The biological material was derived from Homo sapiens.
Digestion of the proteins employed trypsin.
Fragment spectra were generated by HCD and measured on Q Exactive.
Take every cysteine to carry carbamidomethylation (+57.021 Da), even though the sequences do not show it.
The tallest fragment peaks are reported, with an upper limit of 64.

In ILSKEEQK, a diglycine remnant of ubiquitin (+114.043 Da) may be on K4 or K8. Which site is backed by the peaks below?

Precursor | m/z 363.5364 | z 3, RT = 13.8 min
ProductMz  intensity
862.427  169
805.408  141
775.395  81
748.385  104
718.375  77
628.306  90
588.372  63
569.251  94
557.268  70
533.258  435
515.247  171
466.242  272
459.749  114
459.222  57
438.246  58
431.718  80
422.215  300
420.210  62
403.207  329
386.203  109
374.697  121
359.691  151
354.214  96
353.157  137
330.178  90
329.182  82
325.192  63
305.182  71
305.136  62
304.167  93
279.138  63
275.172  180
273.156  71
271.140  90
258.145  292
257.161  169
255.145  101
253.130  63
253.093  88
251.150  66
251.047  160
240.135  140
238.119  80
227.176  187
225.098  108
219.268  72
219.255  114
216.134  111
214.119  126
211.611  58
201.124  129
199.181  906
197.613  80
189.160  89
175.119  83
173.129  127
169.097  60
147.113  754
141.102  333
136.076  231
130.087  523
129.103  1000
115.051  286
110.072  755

ILSK(+114.04)EEQK, with K4 as the site. Evidence: y1+ at 147.113, y2+ at 275.172 and y4+ at 533.258. Fits K4. Does not fit K8.

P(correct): 0.99
Peak labels: {"y1-H2O+": 129.103, "y1-NH3+": 130.087, "y1+": 147.113, "a2+": 199.181, "b2+": 227.176, "y2-H2O+": 257.161, "y2-NH3+": 258.145, "y2+": 275.172, "y3-H2O+": 386.203, "y6++": 431.718, "int(SK(+114.04)E)": 459.222, "y4-H2O+": 515.247, "y4+": 533.258, "y5+": 775.395, "y6+": 862.427}